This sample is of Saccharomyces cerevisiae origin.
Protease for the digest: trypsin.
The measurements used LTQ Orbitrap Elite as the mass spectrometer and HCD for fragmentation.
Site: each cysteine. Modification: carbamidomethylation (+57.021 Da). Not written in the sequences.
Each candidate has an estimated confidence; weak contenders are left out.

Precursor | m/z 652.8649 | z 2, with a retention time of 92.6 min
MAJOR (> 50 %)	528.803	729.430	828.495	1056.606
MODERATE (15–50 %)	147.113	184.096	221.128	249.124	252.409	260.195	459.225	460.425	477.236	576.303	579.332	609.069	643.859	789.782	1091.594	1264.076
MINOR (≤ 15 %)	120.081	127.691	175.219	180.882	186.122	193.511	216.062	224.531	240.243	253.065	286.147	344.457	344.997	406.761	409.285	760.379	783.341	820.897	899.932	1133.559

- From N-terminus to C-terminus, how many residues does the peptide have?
  Peptide length = 10 residues.

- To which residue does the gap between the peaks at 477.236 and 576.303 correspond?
  It works out to 99.067, which fits valine (V) (residue mass 99.068).

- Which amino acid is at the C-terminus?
  It is lysine (K).

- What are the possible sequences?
  FTK[+100.0160]VNNQLIK
Match confidence: probable
Also possible: none close

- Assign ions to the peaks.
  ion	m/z
imm(F)	120.08
y1	147.11
a2	221.13
b2	249.12
y2	260.20
b3-18	459.23
b3	477.24
y8^2	528.80
b4	576.30
y9^2	579.33
p-18^2	643.86
y6	729.43
y7	828.50
y8	1056.61

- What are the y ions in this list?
  y1, y2, y6, y7, y8 and y9.

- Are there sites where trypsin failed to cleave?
  Missed cleavages: none.